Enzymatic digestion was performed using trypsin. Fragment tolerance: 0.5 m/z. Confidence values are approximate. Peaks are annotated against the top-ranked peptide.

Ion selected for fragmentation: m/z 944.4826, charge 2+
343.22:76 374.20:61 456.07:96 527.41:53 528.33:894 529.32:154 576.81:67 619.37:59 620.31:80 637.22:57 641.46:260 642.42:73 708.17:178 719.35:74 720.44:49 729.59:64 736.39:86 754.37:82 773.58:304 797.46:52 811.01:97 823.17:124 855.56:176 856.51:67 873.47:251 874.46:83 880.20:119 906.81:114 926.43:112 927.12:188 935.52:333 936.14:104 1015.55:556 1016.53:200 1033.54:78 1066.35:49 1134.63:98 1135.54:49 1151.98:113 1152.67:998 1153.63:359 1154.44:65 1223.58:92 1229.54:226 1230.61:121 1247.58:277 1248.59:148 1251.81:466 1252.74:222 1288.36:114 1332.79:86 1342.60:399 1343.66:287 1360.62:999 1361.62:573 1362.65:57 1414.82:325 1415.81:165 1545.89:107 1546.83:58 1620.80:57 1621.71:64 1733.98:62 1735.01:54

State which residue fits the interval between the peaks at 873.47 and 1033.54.
The match is cysteine (C) with carbamidomethylation: gap 160.07, residue mass 160.03.

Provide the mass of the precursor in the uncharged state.
The expression (m/z − 1.00728) × 2 evaluates to 1886.951 Da.

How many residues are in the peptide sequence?
15 residues in total.

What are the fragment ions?
528.33 y4; 641.46 y5; 855.56 y7; 1015.55 y8; 1152.67 y9; 576.81 y9²⁺; 1251.81 y10; 1414.82 y11; 708.17 y11²⁺; 1545.89 y12; 773.58 y12²⁺; 823.17 y13²⁺; 880.20 y14²⁺; 343.22 b3; 637.22 b5; 736.39 b6; 873.47 b7; 1033.54 b8; 1247.58 b10; 1360.62 b11; 729.59 b12²⁺; 1620.80 b13; 811.01 b13²⁺; 1733.98 b14; 619.37 b5-H2O; 620.31 b5-NH3; 719.35 b6-NH3; 1229.54 b10-H2O; 1342.60 b11-H2O; 1134.63 y9-H2O or b9; 935.52 precursor-H2O²⁺; 529.32 y4 iso1; 642.42 y5 iso1; 874.46 b7 iso1; 1016.53 y8 iso1; 1153.63 y9 iso1; 1230.61 b10-H2O iso1; 1248.59 b10 iso1; 1252.74 y10 iso1; 1361.62 b11 iso1; 1415.81 y11 iso1; 1546.83 y12 iso1; 1621.71 b13 iso1; 1735.01 b14 iso1

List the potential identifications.
ENVMYVHC[Carbamidomethyl]TLLPYIK[Label:13C(6)15N(2)]
Estimated probability: 0.99

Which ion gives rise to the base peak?
The ion b11 gives the peak at m/z 1360.62; it corresponds to the first 11 residues (ENVMYVHCTLL), charge 1+.

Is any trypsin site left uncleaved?
Zero.

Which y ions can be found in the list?
y4, y5, y7, y8, y9, y10, y11, y12, y13 and y14.

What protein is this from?
CTP synthase (pyrG, A6QIX1), residues 168 to 182.